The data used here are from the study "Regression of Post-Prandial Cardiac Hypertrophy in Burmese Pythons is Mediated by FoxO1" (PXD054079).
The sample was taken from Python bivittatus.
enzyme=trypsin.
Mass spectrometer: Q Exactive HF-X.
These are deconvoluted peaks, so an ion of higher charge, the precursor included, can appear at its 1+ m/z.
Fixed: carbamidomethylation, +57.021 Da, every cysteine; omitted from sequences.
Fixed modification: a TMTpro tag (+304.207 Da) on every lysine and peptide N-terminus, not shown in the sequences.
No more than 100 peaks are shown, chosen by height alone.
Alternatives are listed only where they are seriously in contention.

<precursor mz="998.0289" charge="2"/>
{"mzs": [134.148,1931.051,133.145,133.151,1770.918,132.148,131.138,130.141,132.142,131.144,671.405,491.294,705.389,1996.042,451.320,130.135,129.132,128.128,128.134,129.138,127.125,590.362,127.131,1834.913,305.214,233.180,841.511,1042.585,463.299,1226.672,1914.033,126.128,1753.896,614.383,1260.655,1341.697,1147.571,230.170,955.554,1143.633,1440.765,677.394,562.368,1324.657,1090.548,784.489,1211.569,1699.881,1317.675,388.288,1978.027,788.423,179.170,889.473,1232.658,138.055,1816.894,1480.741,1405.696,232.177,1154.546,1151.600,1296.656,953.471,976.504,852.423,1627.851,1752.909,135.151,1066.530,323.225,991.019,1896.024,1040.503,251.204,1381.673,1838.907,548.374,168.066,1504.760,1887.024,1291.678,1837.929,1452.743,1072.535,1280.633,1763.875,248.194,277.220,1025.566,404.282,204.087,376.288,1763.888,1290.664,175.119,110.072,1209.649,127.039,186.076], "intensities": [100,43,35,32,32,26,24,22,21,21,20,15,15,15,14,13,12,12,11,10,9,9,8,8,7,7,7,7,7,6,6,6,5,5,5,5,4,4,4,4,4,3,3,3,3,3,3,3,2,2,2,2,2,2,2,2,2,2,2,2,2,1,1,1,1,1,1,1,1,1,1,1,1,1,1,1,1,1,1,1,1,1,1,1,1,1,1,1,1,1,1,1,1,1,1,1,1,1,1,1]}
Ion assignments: y1 = 451.320 | y2 = 614.383 | y3 = 671.405 | y4 = 784.489 | y5 = 841.511 | y6 = 955.554 | y7 = 1042.585 | y8 = 1143.633 | y9 = 1290.664 | y10 = 1405.696 | y11 = 1504.760 | b1 = 491.294 | b2 = 590.362 | b3 = 705.389 | b4 = 852.423 | b5 = 953.471 | b6 = 1040.503 | b7 = 1154.546 | b8 = 1211.569 | b9 = 1324.657 | b10 = 1381.673 | y7-NH3 = 1025.566 | y9-CH4SO = 1226.672 | y10-CH4SO = 1341.697 | y11-CH4SO = 1440.765 | b4-CH4SO = 788.423 | b5-CH4SO = 889.473 | b6-CH4SO = 976.504 | b7-CH4SO = 1090.548 | b8-CH4SO = 1147.571 | b9-CH4SO = 1260.655 | b10-CH4SO = 1317.675 | b11-CH4SO = 1480.741 | a1 = 463.299 | a2 = 562.368 | a3 = 677.394 | a9 = 1296.656 | whole tag = 305.214 | tag reporter = 126.128 | tag reporter = 127.125 | tag reporter = 127.131 | tag reporter = 128.128 | tag reporter = 128.134 | tag reporter = 129.132 | tag reporter = 129.138 | tag reporter = 130.135 | tag reporter = 130.141 | tag reporter = 131.138 | tag reporter = 131.144 | tag reporter = 132.142 | tag reporter = 132.148 | tag reporter = 133.145 | tag reporter = 133.151 | tag reporter = 134.148 | tag reporter = 135.151 | y9 isotope = 1291.678
Rank 1: WVDM(+15.99)TSNGIGYK
Certainty: 0.99
Next best: none
Modifications: oxidation on M4
Calculated mass: 1994.0428 Da
Mass error: +0.2 ppm
Backbone bonds with an ion: 11 of 11
Organism: Python bivittatus
Neutral mass: 1994.043 Da